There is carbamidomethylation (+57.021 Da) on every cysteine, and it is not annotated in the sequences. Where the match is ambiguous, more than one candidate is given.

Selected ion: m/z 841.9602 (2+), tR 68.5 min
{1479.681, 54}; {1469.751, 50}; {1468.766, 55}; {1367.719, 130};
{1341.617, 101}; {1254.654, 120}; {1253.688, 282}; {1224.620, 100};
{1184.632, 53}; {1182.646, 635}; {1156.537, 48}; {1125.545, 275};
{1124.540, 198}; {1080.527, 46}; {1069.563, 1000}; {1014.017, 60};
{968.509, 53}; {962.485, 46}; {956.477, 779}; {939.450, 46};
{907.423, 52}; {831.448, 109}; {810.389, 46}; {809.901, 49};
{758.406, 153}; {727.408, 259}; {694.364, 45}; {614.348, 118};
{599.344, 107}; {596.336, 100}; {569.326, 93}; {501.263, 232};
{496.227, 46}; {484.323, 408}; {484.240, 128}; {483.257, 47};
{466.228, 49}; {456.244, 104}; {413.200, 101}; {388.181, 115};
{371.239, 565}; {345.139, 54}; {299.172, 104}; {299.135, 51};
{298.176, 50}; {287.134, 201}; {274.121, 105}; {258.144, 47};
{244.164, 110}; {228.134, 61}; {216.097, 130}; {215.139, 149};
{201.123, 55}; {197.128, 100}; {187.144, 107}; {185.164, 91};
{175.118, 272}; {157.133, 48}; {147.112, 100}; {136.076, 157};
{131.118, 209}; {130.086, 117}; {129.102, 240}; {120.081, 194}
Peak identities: [(175.118, "y1 +R"), (371.239, "y3 +PV"), (484.323, "y4 +L"), (599.344, "y5 +D"), (727.408, "y6 +Q"), (956.477, "y8 +ND"), (1069.563, "y9 +L"), (1182.646, "y10 +L"), (1253.688, "y11 +A"), (1367.719, "y12 +N"), (1468.766, "y13 +T"), (215.139, "b2 +LT"), (501.263, "b5 +TNA"), (614.348, "b6 +L"), (939.450, "y8-NH3"), (197.128, "b2-H2O"), (298.176, "b3-H2O"), (413.200, "b4-NH3"), (483.257, "b5-H2O"), (484.240, "b5-NH3"), (596.336, "b6-H2O"), (187.144, "a2"), (216.097, "internal-TN"), (228.134, "internal-LN"), (287.134, "internal-TNA"), (299.172, "internal-NAL"), (388.181, "internal-TTNA"), (456.244, "internal-LLND")]
Best hit: LTTNALLNDQDLPVR, 99%
Modified residues: none
Molecular formula: C72H123N21O25
Monoisotopic mass: 1681.8999 Da
Matched intensity: 65%
Bonds covered: 11 of 14
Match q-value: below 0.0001
Measured neutral mass: 1681.906 Da
Residues the ladder does not order: L1-T2, N8-D9, P13-V14

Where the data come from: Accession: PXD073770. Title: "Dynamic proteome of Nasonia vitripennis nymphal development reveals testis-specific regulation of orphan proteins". The sample comes from Nasonia vitripennis. enzyme=trypsin. Note that the instrument was Q Exactive HF.